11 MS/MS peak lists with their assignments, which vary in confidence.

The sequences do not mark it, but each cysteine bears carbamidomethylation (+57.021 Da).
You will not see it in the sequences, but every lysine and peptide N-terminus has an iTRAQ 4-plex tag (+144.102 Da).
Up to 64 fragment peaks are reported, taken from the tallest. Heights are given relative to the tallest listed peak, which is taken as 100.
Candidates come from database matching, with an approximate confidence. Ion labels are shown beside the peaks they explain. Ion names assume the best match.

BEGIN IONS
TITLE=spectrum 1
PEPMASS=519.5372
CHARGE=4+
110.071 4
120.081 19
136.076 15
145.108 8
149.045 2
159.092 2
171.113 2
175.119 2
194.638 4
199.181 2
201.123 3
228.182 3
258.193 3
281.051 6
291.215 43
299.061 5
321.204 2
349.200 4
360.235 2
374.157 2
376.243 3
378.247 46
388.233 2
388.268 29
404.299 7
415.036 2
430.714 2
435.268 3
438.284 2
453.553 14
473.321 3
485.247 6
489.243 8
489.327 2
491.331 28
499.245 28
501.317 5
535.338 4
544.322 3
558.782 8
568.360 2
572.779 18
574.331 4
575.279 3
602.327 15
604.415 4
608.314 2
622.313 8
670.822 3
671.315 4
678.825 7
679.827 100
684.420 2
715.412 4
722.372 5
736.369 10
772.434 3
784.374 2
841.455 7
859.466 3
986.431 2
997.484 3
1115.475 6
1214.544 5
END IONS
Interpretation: no confident match

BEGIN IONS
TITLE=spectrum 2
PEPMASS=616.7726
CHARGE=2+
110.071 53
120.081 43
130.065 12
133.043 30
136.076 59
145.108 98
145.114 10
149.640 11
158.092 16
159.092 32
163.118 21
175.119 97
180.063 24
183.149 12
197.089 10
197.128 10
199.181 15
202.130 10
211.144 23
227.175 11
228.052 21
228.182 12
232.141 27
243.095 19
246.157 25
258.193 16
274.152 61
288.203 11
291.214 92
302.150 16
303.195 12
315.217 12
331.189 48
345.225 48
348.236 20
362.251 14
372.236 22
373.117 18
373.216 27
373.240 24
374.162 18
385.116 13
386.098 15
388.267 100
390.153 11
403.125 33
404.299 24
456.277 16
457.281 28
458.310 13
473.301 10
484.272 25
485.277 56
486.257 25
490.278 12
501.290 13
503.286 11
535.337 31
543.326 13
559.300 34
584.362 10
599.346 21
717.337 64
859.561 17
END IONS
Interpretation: none found

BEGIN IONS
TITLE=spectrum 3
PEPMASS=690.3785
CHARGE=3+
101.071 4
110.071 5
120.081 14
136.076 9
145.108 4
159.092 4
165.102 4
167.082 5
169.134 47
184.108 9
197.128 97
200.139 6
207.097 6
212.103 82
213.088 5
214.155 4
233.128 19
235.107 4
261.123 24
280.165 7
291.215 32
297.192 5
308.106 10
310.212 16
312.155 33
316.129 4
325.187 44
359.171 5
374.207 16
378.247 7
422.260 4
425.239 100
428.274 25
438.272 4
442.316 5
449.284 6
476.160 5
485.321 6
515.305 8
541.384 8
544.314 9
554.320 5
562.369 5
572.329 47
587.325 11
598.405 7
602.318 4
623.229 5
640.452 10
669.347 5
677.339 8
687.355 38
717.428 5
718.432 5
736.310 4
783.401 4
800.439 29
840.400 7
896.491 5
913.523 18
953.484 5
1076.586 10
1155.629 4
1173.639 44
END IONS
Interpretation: no peptide assigned

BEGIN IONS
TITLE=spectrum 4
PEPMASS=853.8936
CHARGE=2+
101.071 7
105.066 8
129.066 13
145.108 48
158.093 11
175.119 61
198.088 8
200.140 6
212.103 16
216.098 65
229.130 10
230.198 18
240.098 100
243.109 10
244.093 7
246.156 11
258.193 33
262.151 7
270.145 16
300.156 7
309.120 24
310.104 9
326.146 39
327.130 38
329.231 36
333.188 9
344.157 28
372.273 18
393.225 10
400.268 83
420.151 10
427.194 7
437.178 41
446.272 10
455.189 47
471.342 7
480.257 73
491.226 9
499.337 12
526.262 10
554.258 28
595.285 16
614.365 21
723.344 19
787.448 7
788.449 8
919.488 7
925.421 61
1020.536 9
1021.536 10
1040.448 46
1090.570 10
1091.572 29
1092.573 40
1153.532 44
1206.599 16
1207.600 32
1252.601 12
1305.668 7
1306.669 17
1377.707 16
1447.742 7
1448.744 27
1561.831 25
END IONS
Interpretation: no reliable match

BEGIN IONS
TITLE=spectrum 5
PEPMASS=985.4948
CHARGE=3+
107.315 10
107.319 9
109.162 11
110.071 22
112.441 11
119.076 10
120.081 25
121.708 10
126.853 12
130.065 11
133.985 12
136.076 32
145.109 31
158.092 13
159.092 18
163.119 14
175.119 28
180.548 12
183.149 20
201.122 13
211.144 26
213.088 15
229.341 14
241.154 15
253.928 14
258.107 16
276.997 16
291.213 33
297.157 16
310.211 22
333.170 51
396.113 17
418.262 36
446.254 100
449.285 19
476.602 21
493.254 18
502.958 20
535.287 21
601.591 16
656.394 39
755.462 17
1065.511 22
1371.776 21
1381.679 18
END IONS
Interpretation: unknown

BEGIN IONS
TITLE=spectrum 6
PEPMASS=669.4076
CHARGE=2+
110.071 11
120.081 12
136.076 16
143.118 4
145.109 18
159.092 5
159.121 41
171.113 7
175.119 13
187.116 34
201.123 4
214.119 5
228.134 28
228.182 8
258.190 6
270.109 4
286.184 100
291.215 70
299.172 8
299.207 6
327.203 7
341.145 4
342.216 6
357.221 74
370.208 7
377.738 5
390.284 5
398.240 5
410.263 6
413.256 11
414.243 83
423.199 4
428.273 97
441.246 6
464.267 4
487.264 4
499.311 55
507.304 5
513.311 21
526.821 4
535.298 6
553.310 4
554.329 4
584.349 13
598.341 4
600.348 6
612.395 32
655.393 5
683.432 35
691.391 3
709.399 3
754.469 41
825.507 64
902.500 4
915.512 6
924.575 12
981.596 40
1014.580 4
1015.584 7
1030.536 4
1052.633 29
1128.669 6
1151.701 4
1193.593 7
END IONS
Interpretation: unassigned

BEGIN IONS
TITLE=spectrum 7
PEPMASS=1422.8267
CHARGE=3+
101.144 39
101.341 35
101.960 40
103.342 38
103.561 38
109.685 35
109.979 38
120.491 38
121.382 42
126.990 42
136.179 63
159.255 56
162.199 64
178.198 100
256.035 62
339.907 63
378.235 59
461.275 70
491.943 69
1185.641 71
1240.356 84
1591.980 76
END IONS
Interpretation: no reliable match

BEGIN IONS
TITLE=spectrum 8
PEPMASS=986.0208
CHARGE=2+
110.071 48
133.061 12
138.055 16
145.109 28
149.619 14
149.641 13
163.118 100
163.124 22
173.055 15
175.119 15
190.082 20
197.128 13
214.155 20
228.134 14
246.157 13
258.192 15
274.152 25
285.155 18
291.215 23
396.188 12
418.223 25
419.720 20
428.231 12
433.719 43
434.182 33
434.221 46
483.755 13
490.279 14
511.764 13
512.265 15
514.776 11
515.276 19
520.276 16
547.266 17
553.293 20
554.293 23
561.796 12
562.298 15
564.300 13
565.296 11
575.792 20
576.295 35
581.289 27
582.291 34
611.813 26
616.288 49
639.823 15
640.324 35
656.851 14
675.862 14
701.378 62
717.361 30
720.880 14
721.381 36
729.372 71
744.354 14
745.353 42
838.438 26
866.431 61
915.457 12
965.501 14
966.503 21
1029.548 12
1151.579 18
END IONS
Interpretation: unassigned

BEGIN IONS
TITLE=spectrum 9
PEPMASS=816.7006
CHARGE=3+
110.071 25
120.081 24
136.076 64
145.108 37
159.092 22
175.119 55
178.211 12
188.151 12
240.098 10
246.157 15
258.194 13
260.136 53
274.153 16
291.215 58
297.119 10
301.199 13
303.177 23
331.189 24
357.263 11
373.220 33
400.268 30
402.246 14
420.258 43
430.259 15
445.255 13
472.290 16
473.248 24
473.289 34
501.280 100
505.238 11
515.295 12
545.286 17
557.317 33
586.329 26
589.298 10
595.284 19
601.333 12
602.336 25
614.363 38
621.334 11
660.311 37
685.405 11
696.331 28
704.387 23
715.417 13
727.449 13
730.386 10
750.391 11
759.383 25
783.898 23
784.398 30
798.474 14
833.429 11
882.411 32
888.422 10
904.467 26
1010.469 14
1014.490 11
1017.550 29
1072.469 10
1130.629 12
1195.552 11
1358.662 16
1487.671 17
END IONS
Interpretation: unassigned

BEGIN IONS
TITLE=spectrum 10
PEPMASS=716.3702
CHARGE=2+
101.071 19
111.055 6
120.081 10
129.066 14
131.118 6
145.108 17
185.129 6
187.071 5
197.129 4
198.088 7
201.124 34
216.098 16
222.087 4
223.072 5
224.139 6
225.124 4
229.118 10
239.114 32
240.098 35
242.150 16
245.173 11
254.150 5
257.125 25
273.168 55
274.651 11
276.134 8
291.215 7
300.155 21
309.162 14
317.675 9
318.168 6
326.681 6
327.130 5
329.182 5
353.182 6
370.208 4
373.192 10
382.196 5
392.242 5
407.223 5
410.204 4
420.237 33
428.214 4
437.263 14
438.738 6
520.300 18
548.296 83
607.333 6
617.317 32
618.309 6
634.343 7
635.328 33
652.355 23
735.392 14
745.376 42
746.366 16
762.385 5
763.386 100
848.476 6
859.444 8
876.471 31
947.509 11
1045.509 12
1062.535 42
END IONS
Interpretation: none found

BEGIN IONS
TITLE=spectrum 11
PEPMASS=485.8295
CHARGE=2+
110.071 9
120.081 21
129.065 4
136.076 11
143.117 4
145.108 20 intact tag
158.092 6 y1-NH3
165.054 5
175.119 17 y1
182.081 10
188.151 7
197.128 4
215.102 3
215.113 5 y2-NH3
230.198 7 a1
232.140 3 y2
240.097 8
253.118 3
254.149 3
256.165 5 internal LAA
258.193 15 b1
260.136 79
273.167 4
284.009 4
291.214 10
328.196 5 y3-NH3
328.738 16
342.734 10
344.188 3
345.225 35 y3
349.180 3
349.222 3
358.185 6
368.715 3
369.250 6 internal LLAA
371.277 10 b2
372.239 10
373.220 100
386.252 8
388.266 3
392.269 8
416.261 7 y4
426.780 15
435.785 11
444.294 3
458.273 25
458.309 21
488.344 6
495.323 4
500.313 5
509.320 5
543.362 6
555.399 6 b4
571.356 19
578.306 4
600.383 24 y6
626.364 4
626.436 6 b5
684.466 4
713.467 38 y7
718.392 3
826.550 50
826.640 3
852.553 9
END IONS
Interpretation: LLLAALGR
Est. probability: 0.85
Runners-up: something else, 0.15
Molecular formula: C42[13C]3H83N12[15N]O10
Protein: DNA-directed RNA polymerase II subunit RPB2 (Polr2b, Q8CFI7)

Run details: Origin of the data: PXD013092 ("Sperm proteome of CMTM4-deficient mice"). This sample is of Mus musculus origin. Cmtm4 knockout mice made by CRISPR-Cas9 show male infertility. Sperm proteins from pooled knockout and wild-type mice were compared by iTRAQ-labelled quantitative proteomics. Experimental condition: material: sperm; itraq mix: Cmtm4 knockout and wild type. Proteins were subjected to digestion with trypsin. Tandem mass spectra were obtained on Q Exactive.